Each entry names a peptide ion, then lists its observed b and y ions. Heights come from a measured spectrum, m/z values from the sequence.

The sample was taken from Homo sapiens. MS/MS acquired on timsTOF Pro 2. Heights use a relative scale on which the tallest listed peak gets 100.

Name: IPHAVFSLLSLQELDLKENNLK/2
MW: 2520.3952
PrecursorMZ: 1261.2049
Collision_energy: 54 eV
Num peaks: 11
419.240 43 b4
488.283 100 y4
617.325 13 y5
745.420 12 y6
752.409 11 b7
865.493 28 b8
1306.752 25 b12
1343.717 11 y11
1435.794 25 b13
1543.833 11 y13
1656.917 30 y14

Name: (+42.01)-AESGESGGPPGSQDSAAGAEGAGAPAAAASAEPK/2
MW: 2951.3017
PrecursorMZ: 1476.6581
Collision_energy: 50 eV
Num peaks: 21
373.208 100 y3
444.245 22 y4
516.194 43 b5
531.277 81 y5
602.314 29 y6
603.226 12 b6
673.352 49 y7
744.389 26 y8
912.479 10 y10
968.396 40 b11
983.516 67 y11
1040.537 28 y12
1111.574 22 y13
1168.596 41 y14
1297.638 42 y15
1368.675 11 y16
1425.697 22 y17
1456.582 10 b16
1496.734 13 y18
1584.641 10 b18
1655.678 29 b19

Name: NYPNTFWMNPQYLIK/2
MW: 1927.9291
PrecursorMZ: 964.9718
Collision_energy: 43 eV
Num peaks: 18
260.197 85 y2
373.281 83 y3
375.166 50 b3
536.344 62 y4
590.257 42 b5
737.325 25 b6
761.456 100 y6
875.499 56 y7
923.405 19 b7
1006.539 26 y8
1054.445 9 b8
1192.618 8 y9
1339.687 95 y10
1393.599 8 b11
1440.734 12 y11
1554.777 21 y12
1651.830 22 y13
1669.747 31 b13

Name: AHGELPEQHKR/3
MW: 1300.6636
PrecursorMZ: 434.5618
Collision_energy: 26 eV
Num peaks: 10
303.214 14 y2
395.167 24 b4
397.717 88 y6(2+)
440.273 67 y3
508.251 52 b5
547.291 55 y9(2+)
568.331 100 y4
605.304 12 b6
697.374 23 y5
794.427 46 y6

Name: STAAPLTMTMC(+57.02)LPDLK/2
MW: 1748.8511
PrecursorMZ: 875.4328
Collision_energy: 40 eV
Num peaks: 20
260.124 54 b3
260.197 33 y2
331.161 50 b4
375.224 24 y3
428.214 26 b5
472.277 100 y4
541.298 60 b6
585.361 42 y5
642.346 31 b7
745.391 54 y6
773.386 22 b8
874.434 9 b9
876.432 30 y7
977.479 53 y8
1108.520 37 y9
1209.568 43 y10
1278.589 36 b12
1322.652 23 y11
1419.704 51 y12
1490.742 24 y13

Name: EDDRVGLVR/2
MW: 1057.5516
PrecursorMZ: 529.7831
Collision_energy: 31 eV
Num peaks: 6
387.271 100 y3
444.293 78 y4
543.361 35 y5
615.273 33 b5
672.295 57 b6
785.379 23 b7